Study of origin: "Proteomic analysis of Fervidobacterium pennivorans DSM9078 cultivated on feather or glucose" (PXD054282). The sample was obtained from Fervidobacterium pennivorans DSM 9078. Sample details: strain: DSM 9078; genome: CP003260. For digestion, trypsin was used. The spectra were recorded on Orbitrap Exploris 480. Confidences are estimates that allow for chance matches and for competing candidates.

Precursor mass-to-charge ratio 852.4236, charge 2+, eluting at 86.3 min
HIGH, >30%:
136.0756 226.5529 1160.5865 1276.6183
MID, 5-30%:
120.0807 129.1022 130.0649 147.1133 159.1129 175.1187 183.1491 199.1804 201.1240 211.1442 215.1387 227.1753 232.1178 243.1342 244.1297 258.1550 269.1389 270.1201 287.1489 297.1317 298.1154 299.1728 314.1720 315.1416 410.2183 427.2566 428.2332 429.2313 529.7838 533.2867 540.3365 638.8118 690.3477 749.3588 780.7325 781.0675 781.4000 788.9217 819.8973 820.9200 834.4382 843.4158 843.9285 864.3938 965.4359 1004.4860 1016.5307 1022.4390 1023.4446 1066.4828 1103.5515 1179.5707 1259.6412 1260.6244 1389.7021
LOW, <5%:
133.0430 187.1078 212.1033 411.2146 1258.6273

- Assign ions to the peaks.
  y_1 +R (175.1187); y_4 +MLN (533.2867); y_6 +TD (749.3588); y_7 +D (864.3938); y_8 +T (965.4359); y_9 +T (1066.4828); y_10 +L (1179.5707); y_11 +P (1276.6183); y_11²⁺ (638.8118); y_12 +L (1389.7021); b_2 +QW (315.1416); b_3 +L (428.2332); b_2-H2O (297.1317); b_2-NH3 (298.1154); b_3-H2O (410.2183); a_2 (287.1489); parent-H2O²⁺ (843.4158); internal LP-CO (183.1491); internal LP (211.1442); internal LT (215.1387)

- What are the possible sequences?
  QWLPLTTDTDMLNR
Confidence: 99%
Next best: none in contention

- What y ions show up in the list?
  y1, y4, y6, y7, y8, y9, y10, y11 and y12.

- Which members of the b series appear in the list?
  b2 and b3.

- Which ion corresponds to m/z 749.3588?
  m/z 749.3588 is y_6: the last 6 residues (TDMLNR), charge 1+.